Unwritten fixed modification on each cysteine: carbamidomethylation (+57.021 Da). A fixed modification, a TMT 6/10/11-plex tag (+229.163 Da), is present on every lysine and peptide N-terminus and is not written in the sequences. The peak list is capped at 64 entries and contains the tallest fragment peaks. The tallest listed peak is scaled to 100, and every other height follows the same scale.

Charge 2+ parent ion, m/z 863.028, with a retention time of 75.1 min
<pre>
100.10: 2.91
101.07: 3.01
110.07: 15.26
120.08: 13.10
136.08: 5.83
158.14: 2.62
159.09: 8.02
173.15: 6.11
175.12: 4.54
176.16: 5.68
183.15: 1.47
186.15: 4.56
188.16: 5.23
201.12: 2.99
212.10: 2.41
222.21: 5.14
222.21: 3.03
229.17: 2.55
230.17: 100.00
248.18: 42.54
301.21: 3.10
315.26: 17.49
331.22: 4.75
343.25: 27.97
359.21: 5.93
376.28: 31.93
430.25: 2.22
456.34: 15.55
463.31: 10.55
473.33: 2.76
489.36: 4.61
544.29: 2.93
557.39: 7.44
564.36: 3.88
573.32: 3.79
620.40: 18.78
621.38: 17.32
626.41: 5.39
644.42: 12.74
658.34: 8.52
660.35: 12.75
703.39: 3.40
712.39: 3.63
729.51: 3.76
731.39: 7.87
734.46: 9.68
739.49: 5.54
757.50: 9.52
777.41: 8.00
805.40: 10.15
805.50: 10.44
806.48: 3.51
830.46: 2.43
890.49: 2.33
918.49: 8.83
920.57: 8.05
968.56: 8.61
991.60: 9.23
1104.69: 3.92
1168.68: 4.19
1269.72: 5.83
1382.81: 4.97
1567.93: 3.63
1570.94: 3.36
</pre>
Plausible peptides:
1) ILTSLYALGTSK, probability 90%
Modified residues: only the fixed ones; Calculated monoisotopic mass: 1724.0490 Da; Bond coverage: 11 of 11; From protein: Ryanodine receptor 2 (Ryr2, E9Q401); Neutral mass: 1724.041 Da; Order not shown by the fragments: none
Labelled peaks: [(136.08, "immonium Y"), (230.17, "intact tag"), (315.26, "a1"), (343.25, "b1"), (376.28, "y1"), (456.34, "b2"), (463.31, "y2"), (557.39, "b3"), (564.36, "y3"), (621.38, "y4"), (626.41, "b4-H2O"), (644.42, "b4"), (729.51, "a5"), (734.46, "y5"), (739.49, "b5-H2O"), (757.50, "b5"), (805.50, "y6"), (920.57, "b6"), (968.56, "y7"), (991.60, "b7"), (1104.69, "b8"), (1168.68, "y9"), (1269.72, "y10"), (1382.81, "y11")]
Probable co-eluting peptide: EANNFLWPFK/2 at m/z 862.48, with b2 430.25, b3 544.29, y3 620.40, b4 658.34, b5 805.40, y4 806.48, b6 918.49

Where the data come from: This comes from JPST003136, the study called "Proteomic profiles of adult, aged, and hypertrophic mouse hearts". The sample material stems from Mus musculus. Sample details: strain: C57BL/6J; material: heart left ventricle. The enzyme used for digestion was trypsin. Spectra were recorded on Q Exactive using HCD fragmentation.